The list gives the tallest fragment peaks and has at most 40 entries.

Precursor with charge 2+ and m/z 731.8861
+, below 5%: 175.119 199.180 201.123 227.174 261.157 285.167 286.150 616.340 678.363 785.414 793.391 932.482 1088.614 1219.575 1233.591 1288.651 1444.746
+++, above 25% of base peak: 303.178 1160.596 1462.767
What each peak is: 175.119 y1 +R | 303.178 y2 +Q | 678.363 y5 +FID | 793.391 y6 +D | 227.174 b2 +LI | 785.414 b7 | 932.482 b8 +F | 1160.596 b10 +ID | 1288.651 b11 +Q | 285.167 y2-H2O | 286.150 y2-NH3 | 1219.575 y10-NH3 | 199.180 a2 | 1462.767 prec | 201.123 int(IS)
ID: LISAERDFIDQR
Est. probability: 99%
PTMs: none; Calculated monoisotopic mass: 1461.7576 Da; Error: +0.0 ppm; Backbone bonds with an ion: 6 of 11; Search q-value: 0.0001; Species: Trichoplusia ni; Measured neutral mass: 1461.758 Da; Order not fixed by the main ion series: S3-R6, I9-D10

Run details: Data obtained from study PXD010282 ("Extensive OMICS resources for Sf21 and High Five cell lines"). The study covers Spodoptera frugiperda and Trichoplusia ni. Experimental condition: strain: High Five; material: cells; extract: tryptic peptides, high pH reversed-phase prefractionated; method: MaxQuant Andromeda peak list, HCD FTMS. For digestion, trypsin was used. The software merged each recognised isotope cluster into one peak at charge 1.